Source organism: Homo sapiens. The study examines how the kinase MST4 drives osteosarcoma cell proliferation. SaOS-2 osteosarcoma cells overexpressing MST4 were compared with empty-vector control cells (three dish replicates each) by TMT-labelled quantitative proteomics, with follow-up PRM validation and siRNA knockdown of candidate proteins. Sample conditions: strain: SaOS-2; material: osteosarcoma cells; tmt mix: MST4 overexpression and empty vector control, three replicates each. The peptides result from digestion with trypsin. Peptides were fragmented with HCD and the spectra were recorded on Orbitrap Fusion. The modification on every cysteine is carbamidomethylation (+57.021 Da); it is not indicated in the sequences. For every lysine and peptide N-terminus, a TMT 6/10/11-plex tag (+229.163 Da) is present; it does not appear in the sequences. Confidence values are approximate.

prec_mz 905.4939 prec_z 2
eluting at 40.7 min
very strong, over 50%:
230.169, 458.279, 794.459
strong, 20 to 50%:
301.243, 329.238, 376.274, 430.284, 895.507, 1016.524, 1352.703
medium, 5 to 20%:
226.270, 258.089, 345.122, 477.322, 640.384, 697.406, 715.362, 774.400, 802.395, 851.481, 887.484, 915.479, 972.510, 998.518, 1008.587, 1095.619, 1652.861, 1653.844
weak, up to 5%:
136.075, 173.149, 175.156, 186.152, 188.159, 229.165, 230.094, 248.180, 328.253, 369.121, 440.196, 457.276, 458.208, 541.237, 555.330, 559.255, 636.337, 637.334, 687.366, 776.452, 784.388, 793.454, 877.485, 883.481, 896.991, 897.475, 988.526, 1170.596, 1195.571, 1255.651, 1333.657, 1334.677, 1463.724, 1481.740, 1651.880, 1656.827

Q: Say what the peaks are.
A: 136.075 [immonium Y]; 230.094 [int(PC-CO)]; 230.169 [intact tag]; 258.089 [int(PC)]; 301.243 [a(1)]; 329.238 [b(1)]; 345.122 [int(PCS)]; 376.274 [y(1)]; 430.284 [a(2)]; 458.208 [int(PCSL)]; 458.279 [b(2)]; 477.322 [y(2)]; 555.330 [b(3)]; 559.255 [int(PCSLT)]; 640.384 [y(3)]; 687.366 [a(4)]; 697.406 [y(4)]; 715.362 [b(4)]; 774.400 [a(5)]; 776.452 [y(5)-H2O]; 784.388 [b(5)-H2O]; 794.459 [y(5)]; 802.395 [b(5)]; 887.484 [a(6)]; 895.507 [y(6)]; 915.479 [b(6)]; 988.526 [a(7)]; 998.518 [b(7)-H2O]; 1008.587 [y(7)]; 1016.524 [b(7)]; 1095.619 [y(8)]; 1170.596 [b(9)]; 1255.651 [y(9)]; 1333.657 [b(10)]; 1352.703 [y(10)]; 1463.724 [y(11)-H2O]; 1481.740 [y(11)]

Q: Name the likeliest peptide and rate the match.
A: VEPCSLTPGYTK
Est. probability: 0.99

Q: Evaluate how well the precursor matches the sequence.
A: The calculated m/z comes out at 905.4947, for an error of -0.9 ppm.

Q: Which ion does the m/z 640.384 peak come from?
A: m/z 640.384 is identified as y(3), representing the last 3 residues (YTK), charge 1+.

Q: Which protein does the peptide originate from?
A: Elongator complex protein 4 (ELP4, Q96EB1), residues 215 to 226.